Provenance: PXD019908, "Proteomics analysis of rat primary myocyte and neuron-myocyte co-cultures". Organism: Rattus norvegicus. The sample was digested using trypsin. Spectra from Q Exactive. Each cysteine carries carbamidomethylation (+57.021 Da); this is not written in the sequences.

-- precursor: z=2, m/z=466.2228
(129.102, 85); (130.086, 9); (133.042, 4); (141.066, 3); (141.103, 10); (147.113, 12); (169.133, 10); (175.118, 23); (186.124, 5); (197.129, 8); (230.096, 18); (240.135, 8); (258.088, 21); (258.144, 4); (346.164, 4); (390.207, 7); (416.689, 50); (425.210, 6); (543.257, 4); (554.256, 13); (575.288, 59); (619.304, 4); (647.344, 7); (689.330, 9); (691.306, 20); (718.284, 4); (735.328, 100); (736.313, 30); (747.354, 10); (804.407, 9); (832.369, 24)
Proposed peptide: VPCGQNTR 0.99
Modifications: only the fixed ones
Formula: C36H62N14O13S
Calculated mass: 930.4341 Da
Error: -3.3 ppm
Intensity explained: 57%
Protein: Titin (Ttn, A0A8I5ZUN3)
Organism: Rattus norvegicus
Marked peaks:
| m/z | ion |
|---|---|
| 175.12 | y1 |
| 390.21 | y3 |
| 575.29 | y5 |
| 735.33 | y6 |
| 832.37 | y7 |
| 416.69 | y7^2+ |
| 197.13 | b2 |
| 718.28 | y6-17 |
| 169.13 | a2 |
| 230.10 | internal PC-28 |
| 258.09 | internal PC |
| 133.04 | imm(C(cam)) |